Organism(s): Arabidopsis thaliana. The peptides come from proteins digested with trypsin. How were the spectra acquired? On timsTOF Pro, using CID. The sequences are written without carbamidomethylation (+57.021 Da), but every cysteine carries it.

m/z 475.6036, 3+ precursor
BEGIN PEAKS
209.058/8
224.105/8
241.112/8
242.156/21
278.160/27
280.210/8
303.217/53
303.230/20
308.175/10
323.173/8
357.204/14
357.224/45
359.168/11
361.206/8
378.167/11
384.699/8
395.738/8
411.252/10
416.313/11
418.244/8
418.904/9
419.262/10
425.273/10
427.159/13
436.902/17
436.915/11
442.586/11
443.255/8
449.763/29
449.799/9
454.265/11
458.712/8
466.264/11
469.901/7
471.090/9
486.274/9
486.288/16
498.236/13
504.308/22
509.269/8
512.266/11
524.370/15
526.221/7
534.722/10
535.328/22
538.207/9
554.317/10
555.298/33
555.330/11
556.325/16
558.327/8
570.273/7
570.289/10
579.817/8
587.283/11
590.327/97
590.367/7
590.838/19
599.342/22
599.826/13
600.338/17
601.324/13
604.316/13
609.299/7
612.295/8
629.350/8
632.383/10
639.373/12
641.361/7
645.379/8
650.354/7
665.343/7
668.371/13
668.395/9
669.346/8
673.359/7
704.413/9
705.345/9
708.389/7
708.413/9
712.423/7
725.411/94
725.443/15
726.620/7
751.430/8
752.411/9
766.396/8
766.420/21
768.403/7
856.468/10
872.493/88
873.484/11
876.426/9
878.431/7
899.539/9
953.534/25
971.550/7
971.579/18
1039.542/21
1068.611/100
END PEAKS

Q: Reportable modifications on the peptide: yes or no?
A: No, there is none to report.

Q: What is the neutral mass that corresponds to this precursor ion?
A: 1423.789 Da [(m/z − 1.00728) × 3].

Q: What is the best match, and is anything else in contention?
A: VKEPVFGLHDKR, 99%

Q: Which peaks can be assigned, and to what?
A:
m/z 278.160: y4 2+
m/z 303.217: y2
m/z 308.175: internal GLH
m/z 418.244: y3
m/z 442.586: y11 3+
m/z 454.265: b4
m/z 486.274: y8 2+
m/z 535.328: b5-H2O
m/z 555.298: y4
m/z 590.327: y10-H2O 2+
m/z 668.395: y5
m/z 708.389: y6-NH3
m/z 725.411: y6
m/z 872.493: y7
m/z 953.534: y8-H2O
m/z 971.550: y8
m/z 1068.611: y9